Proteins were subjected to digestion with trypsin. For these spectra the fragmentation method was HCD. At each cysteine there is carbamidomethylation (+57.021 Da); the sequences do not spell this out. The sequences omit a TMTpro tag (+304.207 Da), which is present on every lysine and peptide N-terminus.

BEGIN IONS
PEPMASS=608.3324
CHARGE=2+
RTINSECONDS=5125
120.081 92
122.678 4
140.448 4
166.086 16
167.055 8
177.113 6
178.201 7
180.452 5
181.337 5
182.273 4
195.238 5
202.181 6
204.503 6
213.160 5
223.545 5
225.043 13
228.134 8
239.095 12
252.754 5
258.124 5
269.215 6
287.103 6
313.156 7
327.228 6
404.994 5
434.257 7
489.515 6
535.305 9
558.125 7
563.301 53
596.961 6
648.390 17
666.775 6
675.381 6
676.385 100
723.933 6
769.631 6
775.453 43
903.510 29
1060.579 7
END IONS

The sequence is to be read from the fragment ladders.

Neutral mass 1214.650 Da (precursor m/z 608.3324, 2+).

b ions: N-terminus first, starting mass one proton (1.007):
b1 434.257: +433.250 = E with the terminal +304.21
b2 563.301: +129.044 = E
b3 676.385: +113.084 = L/I
b4 775.453: +99.068 = V
b5 903.510: +128.057 = Q
Mass difference, last b ion to MH+ minus H2O: 294.14 = a mass that would fit F + F

These singly charged ions give only part of the sequence: EELVQ(294.14 Da). L = Leu or Ile.

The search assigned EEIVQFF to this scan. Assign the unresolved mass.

294.14: FF, 294.137 by calculation
The whole peptide comes to 1214.651 Da, against 1214.650 measured.

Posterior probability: 0.98
Peak annotations: b3 676.385, imm. F 120.081, b2 563.301, b4 775.453, b5 903.510, a3 648.390, y1 166.086, a2 535.305, internal VQ 228.134, b1 434.257, y2 313.156, internal IV 213.160